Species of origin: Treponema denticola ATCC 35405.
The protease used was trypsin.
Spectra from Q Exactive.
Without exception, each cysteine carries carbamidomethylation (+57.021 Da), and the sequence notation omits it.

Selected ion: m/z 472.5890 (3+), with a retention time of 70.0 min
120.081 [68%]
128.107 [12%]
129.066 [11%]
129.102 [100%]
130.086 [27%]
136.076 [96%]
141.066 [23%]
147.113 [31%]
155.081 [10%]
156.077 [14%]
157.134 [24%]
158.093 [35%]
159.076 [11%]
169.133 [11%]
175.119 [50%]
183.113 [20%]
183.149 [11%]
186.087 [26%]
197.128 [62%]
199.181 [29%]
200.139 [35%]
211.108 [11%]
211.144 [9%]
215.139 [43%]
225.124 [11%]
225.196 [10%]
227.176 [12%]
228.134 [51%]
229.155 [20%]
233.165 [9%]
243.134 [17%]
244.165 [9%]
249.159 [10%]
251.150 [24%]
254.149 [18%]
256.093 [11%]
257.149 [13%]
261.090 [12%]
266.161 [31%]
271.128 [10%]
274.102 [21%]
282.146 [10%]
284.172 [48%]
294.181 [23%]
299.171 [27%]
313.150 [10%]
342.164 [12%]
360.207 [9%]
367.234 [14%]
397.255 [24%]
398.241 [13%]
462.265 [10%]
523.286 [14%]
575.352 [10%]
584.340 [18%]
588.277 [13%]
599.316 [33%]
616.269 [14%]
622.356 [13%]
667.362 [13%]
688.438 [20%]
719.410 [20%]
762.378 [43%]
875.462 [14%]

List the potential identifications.
ELLNALYSDLHK 99%

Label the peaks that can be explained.
- y1-H2O, 129.102
- y1-NH3, 130.086
- Y immonium, 136.076
- y1, 147.113
- a2, 215.139
- b2-H2O, 225.124
- b2, 243.134
- y2-H2O, 266.161
- y2, 284.172
- LNA internal, 299.171
- y3, 397.255
- b5-H2O, 523.286
- y5, 599.316
- y6, 762.378
- y7, 875.462

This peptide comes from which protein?
Aldehyde dehydrogenase (TDE_2512, Q73JU9), residues 44 to 55.